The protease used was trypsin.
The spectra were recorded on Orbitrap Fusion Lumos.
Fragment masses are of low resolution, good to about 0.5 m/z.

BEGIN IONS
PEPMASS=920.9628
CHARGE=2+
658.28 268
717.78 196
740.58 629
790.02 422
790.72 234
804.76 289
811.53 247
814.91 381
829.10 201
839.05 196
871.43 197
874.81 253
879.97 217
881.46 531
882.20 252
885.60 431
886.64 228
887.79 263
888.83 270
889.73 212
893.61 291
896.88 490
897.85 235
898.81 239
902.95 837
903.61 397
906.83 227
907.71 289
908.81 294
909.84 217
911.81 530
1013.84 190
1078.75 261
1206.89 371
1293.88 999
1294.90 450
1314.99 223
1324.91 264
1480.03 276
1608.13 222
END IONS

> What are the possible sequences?
YVVWSQDM(+15.99)EAVALVSK (0.99)

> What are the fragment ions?
1078.75 (y10) | 1206.89 (y11) | 1293.88 (y12) | 1480.03 (y13) | 740.58 (y13++) | 790.02 (y14++) | 1324.91 (b11) | 1608.13 (b14) | 911.81 (parent-H2O++) | 1294.90 (y12 M+1)

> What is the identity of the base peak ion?
The signal at m/z 1293.88 is annotated y12: the last 12 residues (SQDMEAVALVSK), charge 1+.

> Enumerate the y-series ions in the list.
y10, y11, y12, y13 and y14.